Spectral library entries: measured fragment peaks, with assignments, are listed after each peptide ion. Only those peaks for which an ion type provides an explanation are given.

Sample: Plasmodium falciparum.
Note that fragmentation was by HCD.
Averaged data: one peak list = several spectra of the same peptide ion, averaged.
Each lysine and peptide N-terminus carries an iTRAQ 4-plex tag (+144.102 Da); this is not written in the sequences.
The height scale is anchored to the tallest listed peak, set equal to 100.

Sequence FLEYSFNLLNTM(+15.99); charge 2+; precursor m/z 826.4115
    (136.076 40%) Y immonium
    (145.108 25%) intact tag
    (166.053 68%) y1
    (188.103 8%) NT-CO internal
    (199.181 6%) LL-CO internal
    (200.139 8%) NL-CO internal
    (203.103 16%) y2-CH4SO
    (215.139 8%) LE-CO internal
    (216.098 20%) NT internal
    (227.176 7%) LL internal
    (228.134 15%) NL internal
    (243.134 6%) LE internal
    (249.090 26%) y2-H2O
    (262.119 17%) FN internal
    (267.101 75%) y2
    (292.178 28%) b1
    (341.219 4%) NLL internal
    (363.133 41%) y3-H2O
    (364.117 31%) y3-NH3
    (381.144 15%) y3
    (405.262 21%) b2
    (476.217 6%) y4-H2O
    (506.310 13%) a3
    (534.305 100%) b3
    (669.374 18%) a4
    (697.368 56%) b4
    (766.391 54%) b5-H2O
    (784.401 47%) b5
    (903.474 7%) a6
    (913.458 34%) b6-H2O
    (931.468 15%) b6
    (1017.516 12%) a7
    (1045.512 74%) b7
    (1158.595 27%) b8
Confidence in the match: confident, 99%

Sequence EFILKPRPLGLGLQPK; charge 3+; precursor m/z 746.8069
    (145.108 14%) intact tag
    (291.215 30%) y1
    (370.256 10%) y2-H2O
    (388.268 100%) y2
    (421.220 14%) b2
    (498.315 5%) y3-H2O
    (499.299 15%) y3-NH3
    (506.309 7%) a3
    (534.304 15%) b3
    (586.873 7%) b7^2+
    (647.390 7%) b4
    (655.759 10%) y15^3+
    (660.416 23%) y11^2+
    (740.803 7%) precursor-H2O^3+
    (741.133 13%) precursor-NH3^3+
    (796.515 9%) y12^2+
    (805.506 8%) b12^2+
    (806.007 9%) b12^2+ M+1
    (853.060 13%) y13^2+
    (862.049 10%) b13^2+
    (909.601 5%) y14^2+
    (919.587 8%) b5
    (926.076 12%) b14^2+
    (983.133 12%) y15^2+
Confidence in the match: confident, 99%

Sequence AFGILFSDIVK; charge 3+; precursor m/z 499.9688
    (145.108 13%) intact tag
    (201.124 12%) DI-CO internal
    (203.067 4%) SD internal
    (207.113 5%) FS-CO internal
    (216.146 6%) b1
    (217.098 5%) FS-H2O internal
    (229.119 4%) DI internal
    (235.109 4%) FS internal
    (291.216 100%) y1
    (316.152 5%) SDI internal
    (332.125 6%) FSD-H2O internal
    (350.136 6%) FSD internal
    (363.215 5%) b2
    (390.285 92%) y2
    (420.238 69%) b3
    (503.369 22%) y3
    (505.328 27%) a4
    (531.322 4%) y8-NH3^2+
    (533.322 91%) b4
    (618.398 16%) y4
    (646.407 47%) b5
    (705.430 17%) y5
    (852.502 4%) y6
    (995.534 8%) b8
Confidence in the match: confident, 99%

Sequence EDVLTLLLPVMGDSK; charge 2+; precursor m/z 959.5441
    (145.107 8%) intact tag
    (169.133 6%) PV-CO internal
    (183.149 12%) LP-CO internal
    (187.144 4%) LT-CO internal
    (197.128 7%) PV internal
    (211.144 6%) LP internal
    (215.139 3%) LT internal
    (246.155 3%) a1
    (274.151 6%) b1
    (291.215 23%) y1
    (360.237 6%) y2-H2O
    (371.170 3%) b2-H2O
    (378.247 100%) y2
    (389.179 88%) b2
    (460.252 14%) a3
    (488.247 77%) b3
    (493.274 10%) y3
    (500.217 4%) PVMGD internal
    (550.295 28%) y4
    (573.337 9%) a4
    (601.331 62%) b4
    (681.336 33%) y5
    (684.368 91%) b5-H2O
    (702.379 22%) b5
    (780.402 5%) y6
    (787.466 4%) a6
    (797.452 40%) b6-H2O
    (815.464 19%) b6
    (859.445 5%) y7-H2O
    (877.457 94%) y7
    (928.548 19%) b7
    (990.541 19%) y8
    (1103.625 5%) y9
Confidence in the match: confident, 99%

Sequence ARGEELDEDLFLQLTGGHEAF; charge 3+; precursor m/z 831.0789
    (145.108 2%) intact tag
    (166.086 2%) y1
    (195.087 2%) GH internal
    (233.164 3%) LF-CO internal
    (242.150 3%) LQ internal
    (252.109 3%) GGH internal
    (261.159 2%) LF internal
    (267.109 3%) HE internal
    (344.180 3%) b5^2+
    (353.156 3%) TGGH internal
    (381.151 3%) GGHE internal
    (400.723 2%) b6^2+
    (458.236 25%) b7^2+
    (503.225 4%) y4
    (522.758 6%) b8^2+
    (558.311 2%) b4
    (560.246 2%) y5
    (571.266 4%) b9-H2O^2+
    (580.271 100%) b9^2+
    (636.813 28%) b10^2+
    (687.352 4%) b5
    (700.305 2%) y7-H2O
    (710.347 10%) b11^2+
    (718.315 9%) y7
    (766.891 3%) b12^2+
    (800.438 2%) b6
    (813.388 2%) y8-H2O
    (915.466 6%) b7
    (941.447 2%) y9-H2O
    (942.434 5%) y9-NH3
    (959.459 2%) y9
    (1072.542 3%) y10
    (1159.535 9%) b9
    (1272.624 4%) b10
Confidence in the match: confident, 99%